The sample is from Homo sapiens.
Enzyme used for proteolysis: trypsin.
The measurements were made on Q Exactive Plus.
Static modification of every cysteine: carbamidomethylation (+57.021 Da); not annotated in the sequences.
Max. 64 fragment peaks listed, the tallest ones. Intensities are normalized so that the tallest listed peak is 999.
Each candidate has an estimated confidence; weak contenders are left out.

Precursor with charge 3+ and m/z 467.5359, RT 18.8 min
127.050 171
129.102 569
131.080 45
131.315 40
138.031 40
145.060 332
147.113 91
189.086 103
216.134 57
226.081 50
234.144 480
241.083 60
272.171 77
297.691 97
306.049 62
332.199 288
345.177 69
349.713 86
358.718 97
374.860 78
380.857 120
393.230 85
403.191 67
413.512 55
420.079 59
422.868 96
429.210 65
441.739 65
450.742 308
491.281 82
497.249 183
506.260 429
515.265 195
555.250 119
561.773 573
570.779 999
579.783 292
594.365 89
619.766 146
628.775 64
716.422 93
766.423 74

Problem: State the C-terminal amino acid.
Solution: Residue: lysine (K).

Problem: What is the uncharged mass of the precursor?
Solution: 1399.586 Da, which is the difference m/z − 1.00728 multiplied by 3.

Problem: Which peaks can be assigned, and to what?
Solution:
147.113 → y1
234.144 → y2
491.281 → y4
716.422 → y6
358.718 → y6^2
628.775 → y10^2
145.060 → b2
129.102 → y1-18
216.134 → y2-18
345.177 → y3-18
349.713 → y6-18^2
393.230 → y7-98^2
450.742 → y8-98^2
515.265 → y9-98^2
555.250 → y9-18^2
579.783 → y10-98^2
619.766 → y10-18^2
127.050 → b2-18

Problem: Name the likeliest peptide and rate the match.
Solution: GSEEDS[+79.9663]PKKESK [almost certain]

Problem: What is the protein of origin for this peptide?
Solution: 17S U2 SnRNP complex component HTATSF1 (HTATSF1, O43719), residues 493 to 504.

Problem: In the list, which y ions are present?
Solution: y1, y2, y4, y6 and y10.